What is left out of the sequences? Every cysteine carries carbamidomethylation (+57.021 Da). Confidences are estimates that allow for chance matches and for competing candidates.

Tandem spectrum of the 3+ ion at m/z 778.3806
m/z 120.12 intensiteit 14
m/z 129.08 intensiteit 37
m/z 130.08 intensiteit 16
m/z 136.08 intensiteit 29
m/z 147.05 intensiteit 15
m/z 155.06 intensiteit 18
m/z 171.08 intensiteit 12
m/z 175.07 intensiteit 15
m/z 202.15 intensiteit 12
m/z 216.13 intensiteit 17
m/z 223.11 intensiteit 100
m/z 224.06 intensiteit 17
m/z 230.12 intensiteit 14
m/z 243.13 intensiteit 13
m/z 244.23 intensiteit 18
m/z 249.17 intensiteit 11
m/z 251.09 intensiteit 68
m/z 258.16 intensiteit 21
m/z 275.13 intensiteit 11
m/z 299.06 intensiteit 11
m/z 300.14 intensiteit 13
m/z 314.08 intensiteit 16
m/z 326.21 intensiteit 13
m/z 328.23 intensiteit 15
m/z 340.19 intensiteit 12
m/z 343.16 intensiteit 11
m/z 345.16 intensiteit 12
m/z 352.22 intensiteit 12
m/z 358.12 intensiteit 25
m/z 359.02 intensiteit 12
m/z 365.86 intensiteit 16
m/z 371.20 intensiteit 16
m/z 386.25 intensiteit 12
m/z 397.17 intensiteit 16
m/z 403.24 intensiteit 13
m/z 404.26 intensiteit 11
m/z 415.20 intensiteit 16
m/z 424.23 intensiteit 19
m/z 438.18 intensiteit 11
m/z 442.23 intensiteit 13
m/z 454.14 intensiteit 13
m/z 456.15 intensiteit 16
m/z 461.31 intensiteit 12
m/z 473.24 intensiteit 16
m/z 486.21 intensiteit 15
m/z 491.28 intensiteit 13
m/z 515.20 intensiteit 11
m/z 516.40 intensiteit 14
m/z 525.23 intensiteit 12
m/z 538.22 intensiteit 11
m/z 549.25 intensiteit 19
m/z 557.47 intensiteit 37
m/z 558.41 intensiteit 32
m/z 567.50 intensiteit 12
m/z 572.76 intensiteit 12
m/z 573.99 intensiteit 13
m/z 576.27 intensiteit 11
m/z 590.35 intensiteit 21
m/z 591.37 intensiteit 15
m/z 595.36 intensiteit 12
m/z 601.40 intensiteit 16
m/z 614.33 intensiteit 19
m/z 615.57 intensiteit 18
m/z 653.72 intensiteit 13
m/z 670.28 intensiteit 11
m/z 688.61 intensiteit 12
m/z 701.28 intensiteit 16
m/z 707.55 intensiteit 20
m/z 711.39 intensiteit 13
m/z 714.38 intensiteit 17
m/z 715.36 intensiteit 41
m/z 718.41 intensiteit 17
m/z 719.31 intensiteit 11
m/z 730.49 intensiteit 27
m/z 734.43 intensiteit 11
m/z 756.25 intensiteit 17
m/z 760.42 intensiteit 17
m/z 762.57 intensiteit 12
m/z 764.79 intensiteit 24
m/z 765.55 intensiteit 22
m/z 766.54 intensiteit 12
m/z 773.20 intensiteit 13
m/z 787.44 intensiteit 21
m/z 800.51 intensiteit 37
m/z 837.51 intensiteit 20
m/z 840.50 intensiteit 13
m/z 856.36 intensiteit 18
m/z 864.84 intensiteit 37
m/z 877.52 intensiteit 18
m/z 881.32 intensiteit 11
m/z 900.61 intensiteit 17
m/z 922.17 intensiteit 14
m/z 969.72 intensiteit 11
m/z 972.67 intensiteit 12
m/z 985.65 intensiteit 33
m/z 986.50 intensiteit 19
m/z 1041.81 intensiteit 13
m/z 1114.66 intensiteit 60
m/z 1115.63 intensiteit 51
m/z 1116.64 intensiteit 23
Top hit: SYLGGGAGAAGGGGADPGNKKWEQK (secure)
PTMs: none
Formula: C100H153N31O34
Mass error: +0.1 ppm
Intensity explained: 30%
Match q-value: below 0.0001
From protein: Transcriptional repressor protein YY1 (Yy1, Q00899)
Taxon: Mus musculus
Annotated peaks:
y(1): 147.05
y(2): 275.13
y(4): 590.35
y(5): 718.41
y(9): 1114.66
y(16)++: 800.51
y(18)++: 864.84
y(22)++: 985.65
b(2): 251.09
b(9): 734.43
y(1)-H2O: 129.08
b(10)-H2O: 787.44
a(2): 223.11
b(4)-H2O or b(10)++: 403.24
immonium Y: 136.08
y(9) M+1: 1115.63

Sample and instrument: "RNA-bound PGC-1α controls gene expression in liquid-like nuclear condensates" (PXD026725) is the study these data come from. Sample organism: Mus musculus. The protein sample was treated with trypsin for digestion. Low-resolution MS/MS; allow 0.5 m/z on fragment masses.